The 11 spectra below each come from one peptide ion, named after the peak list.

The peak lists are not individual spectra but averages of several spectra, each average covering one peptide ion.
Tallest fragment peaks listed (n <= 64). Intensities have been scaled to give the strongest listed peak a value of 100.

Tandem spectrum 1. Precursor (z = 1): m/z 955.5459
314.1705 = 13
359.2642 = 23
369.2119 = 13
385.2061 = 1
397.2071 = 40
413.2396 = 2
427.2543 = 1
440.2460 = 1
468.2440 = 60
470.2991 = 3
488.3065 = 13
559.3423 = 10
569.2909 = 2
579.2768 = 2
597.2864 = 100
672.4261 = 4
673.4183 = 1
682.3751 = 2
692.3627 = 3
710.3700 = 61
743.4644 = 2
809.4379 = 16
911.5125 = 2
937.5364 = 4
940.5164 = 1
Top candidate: Q[Gln->pyro-Glu]TALAELVK
Est. probability: 0.99
Alternatives: none close
Mods: cyclisation to pyroglutamate on Q1; Backbone bonds with an ion: 7 of 8
Peak identities: 314.1705 int LAE, 359.2642 y(3), 369.2119 a(4), 385.2061 int ALAE, 397.2071 b(4), 413.2396 int AELV, 427.2543 int LAEL, 440.2460 a(5), 468.2440 b(5), 470.2991 y(4)-H2O, 488.3065 y(4), 559.3423 y(5), 569.2909 a(6), 579.2768 b(6)-H2O, 597.2864 b(6), 672.4261 y(6), 673.4183 y(6)+i, 682.3751 a(7), 692.3627 b(7)-H2O, 710.3700 b(7), 743.4644 y(7), 809.4379 b(8), 937.5364 parent-H2O

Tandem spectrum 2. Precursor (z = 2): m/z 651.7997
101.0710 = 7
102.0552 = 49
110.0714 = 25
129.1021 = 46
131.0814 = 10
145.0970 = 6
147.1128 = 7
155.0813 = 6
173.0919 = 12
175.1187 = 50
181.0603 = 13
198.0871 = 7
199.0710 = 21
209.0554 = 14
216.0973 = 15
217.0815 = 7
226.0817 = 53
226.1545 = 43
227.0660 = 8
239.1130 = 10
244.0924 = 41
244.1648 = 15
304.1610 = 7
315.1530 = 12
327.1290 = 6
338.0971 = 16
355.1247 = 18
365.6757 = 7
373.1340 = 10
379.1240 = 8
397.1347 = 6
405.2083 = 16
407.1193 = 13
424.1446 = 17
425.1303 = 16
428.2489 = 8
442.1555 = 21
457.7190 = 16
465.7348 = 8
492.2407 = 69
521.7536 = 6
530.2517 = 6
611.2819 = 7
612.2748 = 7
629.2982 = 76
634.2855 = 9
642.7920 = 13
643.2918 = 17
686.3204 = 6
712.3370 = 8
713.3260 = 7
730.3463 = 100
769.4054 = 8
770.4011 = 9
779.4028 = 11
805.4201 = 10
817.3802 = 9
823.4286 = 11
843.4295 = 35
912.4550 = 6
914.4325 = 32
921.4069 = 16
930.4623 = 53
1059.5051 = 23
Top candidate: ENESLTHSTER
Est. probability: 0.99
Alternatives: none close
Mods: none; Backbone bonds with an ion: 9 of 10
Peak identities: 102.0552 a(1), 110.0714 Imm-H, 175.1187 y(1), 199.0710 int ES-H2O, 216.0973 a(2), 217.0815 int ES, 226.0817 b(2)-H2O, 227.0660 b(2)-NH3, 239.1130 int TH, 244.0924 b(2), 304.1610 y(2), 315.1530 y(5)^2, 355.1247 b(3)-H2O, 365.6757 y(6)^2, 373.1340 b(3), 405.2083 y(3), 442.1555 b(4)-H2O, 465.7348 y(8)^2, 492.2407 y(4), 530.2517 y(9)^2, 612.2748 y(5)-NH3, 629.2982 y(5), 642.7920 parent-H2O^2, 643.2918 parent-H2O^2+i, 712.3370 y(6)-H2O, 713.3260 y(6)-NH3, 730.3463 y(6), 843.4295 y(7), 912.4550 y(8)-H2O, 930.4623 y(8), 1059.5051 y(9)

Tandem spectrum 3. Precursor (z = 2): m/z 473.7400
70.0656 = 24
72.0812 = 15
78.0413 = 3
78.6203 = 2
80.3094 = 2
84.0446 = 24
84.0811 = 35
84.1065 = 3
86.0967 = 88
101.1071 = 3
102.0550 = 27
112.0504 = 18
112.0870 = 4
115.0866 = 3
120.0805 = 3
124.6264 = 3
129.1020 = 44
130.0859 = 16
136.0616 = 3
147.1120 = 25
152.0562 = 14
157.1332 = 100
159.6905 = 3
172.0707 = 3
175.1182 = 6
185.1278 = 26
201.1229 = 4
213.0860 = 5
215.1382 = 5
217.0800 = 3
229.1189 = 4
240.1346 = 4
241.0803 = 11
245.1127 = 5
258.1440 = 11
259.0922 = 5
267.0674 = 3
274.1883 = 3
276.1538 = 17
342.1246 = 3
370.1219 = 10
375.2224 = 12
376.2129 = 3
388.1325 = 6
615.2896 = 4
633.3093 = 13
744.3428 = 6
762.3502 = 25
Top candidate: ALEEEVEK
Est. probability: 0.99
Alternatives: none close
Mods: none; Backbone bonds with an ion: 5 of 7
Peak identities: 72.0812 Imm-V, 84.0446 Imm-E-H2O, 84.0811 Imm-K-NH3, 86.0967 Imm-L/I, 101.1071 Imm-K, 102.0550 Imm-E, 129.1020 y(1)-H2O, 130.0859 y(1)-NH3, 147.1120 y(1), 157.1332 a(2), 185.1278 b(2), 201.1229 int EV-CO, 229.1189 int EV, 241.0803 int EE-H2O, 258.1440 y(2)-H2O, 259.0922 int EE, 276.1538 y(2), 370.1219 int EEE-H2O, 375.2224 y(3), 388.1325 int EEE, 615.2896 y(5)-H2O, 633.3093 y(5), 744.3428 y(6)-H2O, 762.3502 y(6)

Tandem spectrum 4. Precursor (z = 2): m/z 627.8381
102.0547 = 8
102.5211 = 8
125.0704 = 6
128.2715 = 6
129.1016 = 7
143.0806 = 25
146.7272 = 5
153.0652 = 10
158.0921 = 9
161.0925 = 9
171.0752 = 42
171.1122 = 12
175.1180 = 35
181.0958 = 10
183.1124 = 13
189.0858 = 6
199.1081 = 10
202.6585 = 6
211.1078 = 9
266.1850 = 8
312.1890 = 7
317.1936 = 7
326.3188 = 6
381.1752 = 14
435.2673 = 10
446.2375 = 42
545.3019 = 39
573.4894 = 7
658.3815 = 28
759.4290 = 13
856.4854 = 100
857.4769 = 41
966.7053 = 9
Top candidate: Q[Gln->pyro-Glu]VSTPTLVEAAR
Est. probability: 0.99
Alternatives: none close
Mods: cyclisation to pyroglutamate on Q1; Backbone bonds with an ion: 8 of 11
Peak identities: 102.0547 Imm-E, 143.0806 int AA, 158.0921 y(1)-NH3, 161.0925 int ST-CO, 171.0752 int ST-H2O, 171.1122 int TP-CO, 175.1180 y(1), 181.0958 int TP-H2O, 183.1124 a(2), 189.0858 int ST, 199.1081 int TP, 211.1078 b(2), 312.1890 int PTL, 317.1936 y(3), 381.1752 b(4)-H2O, 446.2375 y(4), 545.3019 y(5), 658.3815 y(6), 759.4290 y(7), 856.4854 y(8), 857.4769 y(8)+i

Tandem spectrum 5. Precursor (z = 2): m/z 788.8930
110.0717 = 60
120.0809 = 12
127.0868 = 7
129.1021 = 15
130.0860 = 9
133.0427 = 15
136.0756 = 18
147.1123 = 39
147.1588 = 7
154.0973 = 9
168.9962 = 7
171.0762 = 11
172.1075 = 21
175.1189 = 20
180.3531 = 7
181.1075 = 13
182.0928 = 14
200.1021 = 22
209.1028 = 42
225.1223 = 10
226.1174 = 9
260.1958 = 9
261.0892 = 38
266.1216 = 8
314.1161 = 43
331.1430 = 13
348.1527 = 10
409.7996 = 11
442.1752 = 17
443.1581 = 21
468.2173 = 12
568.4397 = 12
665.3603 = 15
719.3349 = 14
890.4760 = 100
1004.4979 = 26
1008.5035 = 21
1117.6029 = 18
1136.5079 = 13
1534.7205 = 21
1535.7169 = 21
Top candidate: QAMELNPQNQYLK
Est. probability: 0.99
Alternatives: none close
Mods: none; Backbone bonds with an ion: 7 of 12
Peak identities: 129.1021 y(1)-H2O, 130.0860 y(1)-NH3, 136.0756 Imm-Y, 147.1123 y(1), 172.1075 a(2), 182.0928 b(2)-H2O, 200.1021 b(2), 226.1174 int PQ, 260.1958 y(2), 261.0892 int ME, 314.1161 b(3)-NH3, 331.1430 b(3), 442.1752 b(4)-H2O, 443.1581 b(4)-NH3, 468.2173 int PQNQ, 665.3603 y(5), 890.4760 y(7), 1117.6029 y(9), 1136.5079 b(10)-H2O

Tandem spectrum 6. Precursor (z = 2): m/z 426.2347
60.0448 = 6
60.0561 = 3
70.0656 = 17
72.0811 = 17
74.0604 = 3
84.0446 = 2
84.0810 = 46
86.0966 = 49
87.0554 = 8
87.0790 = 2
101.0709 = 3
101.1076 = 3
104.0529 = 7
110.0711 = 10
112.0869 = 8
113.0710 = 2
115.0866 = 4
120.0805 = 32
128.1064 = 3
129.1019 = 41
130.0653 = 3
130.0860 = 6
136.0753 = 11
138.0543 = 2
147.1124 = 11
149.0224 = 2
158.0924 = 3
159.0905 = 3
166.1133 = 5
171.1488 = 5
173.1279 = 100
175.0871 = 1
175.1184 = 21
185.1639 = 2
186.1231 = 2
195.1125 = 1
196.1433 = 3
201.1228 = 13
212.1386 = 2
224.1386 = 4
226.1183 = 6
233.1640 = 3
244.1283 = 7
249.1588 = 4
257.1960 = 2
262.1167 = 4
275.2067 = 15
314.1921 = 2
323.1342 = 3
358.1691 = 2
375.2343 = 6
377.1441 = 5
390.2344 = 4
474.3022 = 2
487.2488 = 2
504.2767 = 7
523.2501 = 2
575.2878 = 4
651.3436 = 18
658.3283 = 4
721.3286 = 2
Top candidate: SLFNDKK
Est. probability: 0.99
Alternatives: none close
Mods: none; Backbone bonds with an ion: 5 of 6
Peak identities: 60.0448 a(1), 84.0810 Imm-K-NH3, 86.0966 Imm-L/I, 87.0554 Imm-N, 101.1076 Imm-K, 120.0805 Imm-F, 129.1019 y(1)-H2O, 130.0860 y(1)-NH3, 147.1124 y(1), 173.1279 a(2), 201.1228 b(2), 244.1283 y(4)-NH3^2, 257.1960 y(2)-H2O, 262.1167 int FN, 275.2067 y(2), 358.1691 int NDK, 377.1441 int FND, 390.2344 y(3), 487.2488 y(4)-NH3, 504.2767 y(4), 651.3436 y(5)

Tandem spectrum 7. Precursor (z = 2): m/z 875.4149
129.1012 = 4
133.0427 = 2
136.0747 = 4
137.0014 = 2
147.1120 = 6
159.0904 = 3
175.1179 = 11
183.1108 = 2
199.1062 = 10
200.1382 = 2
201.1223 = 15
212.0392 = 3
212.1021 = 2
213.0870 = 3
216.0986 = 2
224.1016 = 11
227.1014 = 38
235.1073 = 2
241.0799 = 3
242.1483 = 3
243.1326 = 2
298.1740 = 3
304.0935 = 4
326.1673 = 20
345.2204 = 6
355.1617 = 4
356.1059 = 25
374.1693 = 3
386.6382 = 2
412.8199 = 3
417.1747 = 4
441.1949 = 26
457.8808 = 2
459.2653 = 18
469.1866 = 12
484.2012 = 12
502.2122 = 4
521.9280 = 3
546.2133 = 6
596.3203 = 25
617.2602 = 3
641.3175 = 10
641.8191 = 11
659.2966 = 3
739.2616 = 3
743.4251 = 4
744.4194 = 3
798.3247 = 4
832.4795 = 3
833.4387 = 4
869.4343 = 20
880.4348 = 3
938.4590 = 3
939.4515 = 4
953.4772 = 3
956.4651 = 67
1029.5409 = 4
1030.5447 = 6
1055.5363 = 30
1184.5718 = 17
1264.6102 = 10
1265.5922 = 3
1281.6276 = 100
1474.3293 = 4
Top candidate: Q[Gln->pyro-Glu]EDIPEVSC[Carbamidomethyl]IHNGLR
Est. probability: 0.99
Alternatives: none close
Mods: cyclisation to pyroglutamate on Q1 and carbamidomethylation on C9; Backbone bonds with an ion: 11 of 14
Peak identities: 133.0427 Imm-C(cam), 175.1179 y(1), 199.1062 int PE-CO, 213.0870 a(2), 227.1014 int PE, 241.0799 b(2), 326.1673 int DIP, 345.2204 y(3), 356.1059 b(3), 441.1949 a(4), 459.2653 y(4), 469.1866 b(4), 596.3203 y(5), 641.3175 y(11)^2, 641.8191 y(11)^2+i, 869.4343 y(7), 938.4590 y(8)-H2O, 939.4515 y(8)-H2O+i, 956.4651 y(8), 1055.5363 y(9), 1184.5718 y(10), 1264.6102 y(11)-NH3, 1281.6276 y(11)

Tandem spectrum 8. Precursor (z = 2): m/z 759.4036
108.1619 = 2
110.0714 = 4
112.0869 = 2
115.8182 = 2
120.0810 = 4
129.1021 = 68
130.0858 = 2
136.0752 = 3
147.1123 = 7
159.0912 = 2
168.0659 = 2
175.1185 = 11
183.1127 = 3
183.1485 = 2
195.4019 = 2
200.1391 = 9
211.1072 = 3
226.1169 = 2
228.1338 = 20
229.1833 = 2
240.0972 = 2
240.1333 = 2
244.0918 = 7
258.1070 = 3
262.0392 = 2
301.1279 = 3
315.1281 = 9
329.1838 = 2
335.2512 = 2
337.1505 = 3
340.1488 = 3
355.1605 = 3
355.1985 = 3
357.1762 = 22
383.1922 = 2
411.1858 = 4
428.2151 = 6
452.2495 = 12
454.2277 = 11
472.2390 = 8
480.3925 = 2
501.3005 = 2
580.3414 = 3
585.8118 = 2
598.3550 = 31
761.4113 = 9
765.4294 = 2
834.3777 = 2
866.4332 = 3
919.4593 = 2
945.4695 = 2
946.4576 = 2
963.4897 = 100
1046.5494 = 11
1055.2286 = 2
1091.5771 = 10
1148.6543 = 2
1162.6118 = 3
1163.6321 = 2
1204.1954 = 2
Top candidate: EDKVWVYPPEKK
Est. probability: 0.90
Alternatives: none close
Mods: none; Backbone bonds with an ion: 5 of 11
Peak identities: 129.1021 y(1)-H2O, 130.0858 y(1)-NH3, 136.0752 Imm-Y, 147.1123 y(1), 159.0912 Imm-W, 355.1605 b(3)-H2O, 355.1985 int PEK, 452.2495 int PPEK, 454.2277 b(4)-H2O, 472.2390 b(4), 501.3005 y(4), 580.3414 y(5)-H2O, 598.3550 y(5), 761.4113 y(6), 1046.5494 y(8)

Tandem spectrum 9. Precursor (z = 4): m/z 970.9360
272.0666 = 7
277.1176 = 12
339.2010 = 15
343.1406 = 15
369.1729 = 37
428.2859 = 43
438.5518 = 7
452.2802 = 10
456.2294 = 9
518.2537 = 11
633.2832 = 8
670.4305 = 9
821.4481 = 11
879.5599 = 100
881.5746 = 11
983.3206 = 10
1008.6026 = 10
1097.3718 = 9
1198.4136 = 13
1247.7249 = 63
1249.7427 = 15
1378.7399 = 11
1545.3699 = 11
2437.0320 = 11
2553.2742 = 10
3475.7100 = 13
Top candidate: FEEC[Carbamidomethyl]C[Carbamidomethyl]QENTPMNIFMC[Carbamidomethyl]TYFMPAAEPLQLPAIK
Est. probability: 0.90
Alternatives: none close
Mods: carbamidomethylation on C4, carbamidomethylation on C5 and carbamidomethylation on C16; Backbone bonds with an ion: 8 of 31
Peak identities: 277.1176 b(2), 339.2010 int PLQ, 343.1406 int PMN, 369.1729 int PAAE, 428.2859 y(4), 452.2802 int PLQL, 456.2294 int PMNI, 879.5599 y(8), 983.3206 b(7), 1008.6026 y(9), 1097.3718 b(8), 1198.4136 b(9), 1247.7249 y(12)

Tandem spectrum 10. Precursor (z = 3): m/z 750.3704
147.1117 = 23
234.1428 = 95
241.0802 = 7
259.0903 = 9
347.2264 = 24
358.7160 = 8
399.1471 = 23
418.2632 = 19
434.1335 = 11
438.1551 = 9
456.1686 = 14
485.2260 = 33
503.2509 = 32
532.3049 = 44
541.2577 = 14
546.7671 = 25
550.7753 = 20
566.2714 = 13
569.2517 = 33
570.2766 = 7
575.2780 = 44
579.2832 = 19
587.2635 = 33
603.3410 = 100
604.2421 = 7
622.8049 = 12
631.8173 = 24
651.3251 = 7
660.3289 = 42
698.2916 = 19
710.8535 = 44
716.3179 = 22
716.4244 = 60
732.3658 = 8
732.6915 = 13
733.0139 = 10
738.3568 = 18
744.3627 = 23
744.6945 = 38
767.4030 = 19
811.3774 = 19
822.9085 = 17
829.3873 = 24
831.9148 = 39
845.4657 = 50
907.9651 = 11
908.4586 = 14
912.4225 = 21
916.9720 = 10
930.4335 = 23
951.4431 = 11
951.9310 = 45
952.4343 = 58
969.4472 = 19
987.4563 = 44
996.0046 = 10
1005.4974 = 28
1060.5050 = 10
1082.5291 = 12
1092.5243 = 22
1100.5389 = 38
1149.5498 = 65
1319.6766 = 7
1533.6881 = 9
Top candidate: EEGTGIELTGIGSC[Carbamidomethyl]EIANALSK
Est. probability: 0.99
Alternatives: none close
Mods: carbamidomethylation on C14; Backbone bonds with an ion: 17 of 21
Peak identities: 147.1117 y(1), 234.1428 y(2), 241.0802 b(2)-H2O, 259.0903 b(2), 347.2264 y(3), 358.7160 y(7)^2, 399.1471 b(4)-H2O, 418.2632 y(4), 434.1335 int GSC[Carbamidomethyl]E, 456.1686 b(5)-H2O, 503.2509 y(9)^2, 532.3049 y(5), 546.7671 y(10)^2, 566.2714 y(11)-H2O^2, 569.2517 b(6)-H2O, 575.2780 y(11)^2, 587.2635 b(6), 603.3410 y(6), 631.8173 y(12)^2, 651.3251 y(13)-H2O^2, 660.3289 y(13)^2, 698.2916 b(7)-H2O, 710.8535 y(14)^2, 716.4244 y(7), 744.3627 parent-H2O^3, 744.6945 parent-NH3^3, 811.3774 b(8)-H2O, 822.9085 y(16)-H2O^2, 829.3873 b(8), 831.9148 y(16)^2, 845.4657 y(8), 907.9651 y(18)-H2O^2, 908.4586 y(18)-NH3^2, 912.4225 b(9)-H2O, 916.9720 y(18)^2, 930.4335 b(9), 969.4472 b(10)-H2O, 987.4563 b(10), 996.0046 y(20)^2, 1005.4974 y(9), 1082.5291 b(11)-H2O, 1092.5243 y(10), 1100.5389 b(11), 1149.5498 y(11)

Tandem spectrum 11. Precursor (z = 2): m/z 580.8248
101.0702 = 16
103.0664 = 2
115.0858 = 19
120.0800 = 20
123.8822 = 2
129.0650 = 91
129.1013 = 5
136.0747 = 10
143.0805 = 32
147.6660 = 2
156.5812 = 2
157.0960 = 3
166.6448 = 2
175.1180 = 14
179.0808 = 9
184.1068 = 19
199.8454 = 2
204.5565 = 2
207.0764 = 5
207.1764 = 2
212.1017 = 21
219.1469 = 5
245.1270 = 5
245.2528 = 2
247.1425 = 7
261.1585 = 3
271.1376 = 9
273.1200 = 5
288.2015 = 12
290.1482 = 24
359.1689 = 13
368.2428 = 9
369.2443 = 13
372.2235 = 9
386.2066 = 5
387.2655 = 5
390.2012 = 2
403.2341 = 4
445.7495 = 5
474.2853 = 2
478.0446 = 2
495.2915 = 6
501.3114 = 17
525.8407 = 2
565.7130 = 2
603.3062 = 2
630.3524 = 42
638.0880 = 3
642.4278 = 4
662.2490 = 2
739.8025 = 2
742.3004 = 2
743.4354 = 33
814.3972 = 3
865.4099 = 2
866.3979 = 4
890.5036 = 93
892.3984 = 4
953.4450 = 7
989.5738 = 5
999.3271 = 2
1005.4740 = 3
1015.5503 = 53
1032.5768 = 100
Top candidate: QAAFLNEVLR
Est. probability: 0.98
Alternatives: none close
Mods: none; Backbone bonds with an ion: 7 of 9
Peak identities: 101.0702 a(1), 115.0858 int AA-CO, 120.0800 Imm-F, 143.0805 int AA, 175.1180 y(1), 261.1585 int FL, 271.1376 b(3), 288.2015 y(2), 290.1482 int AAF, 372.2235 y(6)^2, 387.2655 y(3), 403.2341 int AAFL, 630.3524 y(5), 743.4354 y(6), 890.5036 y(7), 1015.5503 y(9)-NH3, 1032.5768 y(9)

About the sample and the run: organism=Mus musculus. Precursor fragmentation: HCD.